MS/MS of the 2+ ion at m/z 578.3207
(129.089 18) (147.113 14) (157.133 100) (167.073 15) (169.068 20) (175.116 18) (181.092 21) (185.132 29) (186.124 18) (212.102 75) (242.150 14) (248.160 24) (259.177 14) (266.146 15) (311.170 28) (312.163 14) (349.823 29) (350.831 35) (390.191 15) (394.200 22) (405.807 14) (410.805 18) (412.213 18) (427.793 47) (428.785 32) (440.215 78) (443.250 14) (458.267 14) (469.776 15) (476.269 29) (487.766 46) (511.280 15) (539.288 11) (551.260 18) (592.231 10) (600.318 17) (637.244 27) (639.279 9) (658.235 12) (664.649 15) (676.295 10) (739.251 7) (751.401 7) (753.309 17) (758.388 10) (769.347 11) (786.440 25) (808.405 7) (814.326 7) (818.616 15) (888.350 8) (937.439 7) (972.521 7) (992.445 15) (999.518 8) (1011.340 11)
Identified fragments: [(147.113, "y1"), (248.160, "y2"), (476.269, "y4"), (786.440, "y7"), (185.132, "b2"), (242.150, "b3"), (458.267, "y4-18"), (157.133, "a2"), (311.170, "PNV internal"), (440.215, "PNVE internal")]
Ranking:
#1 AIGQPNVEVTK (very high, 99%)
Share of listed intensity explained: 30%
Neutral mass: 1154.627 Da
Order not shown by the fragments: A1-I2, P5-V7, E8-V9

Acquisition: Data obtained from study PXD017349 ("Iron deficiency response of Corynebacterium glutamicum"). The sample originates from Corynebacterium glutamicum ATCC 13032. Conditions of this sample: strain: ATCC 13032; genotype: wild type; material: cells; medium: glucose minimal medium; time: late exponential phase; treatment: regular iron; dose: 36 µM iron. Digestion of the proteins employed trypsin. Instrument = TripleTOF 6600.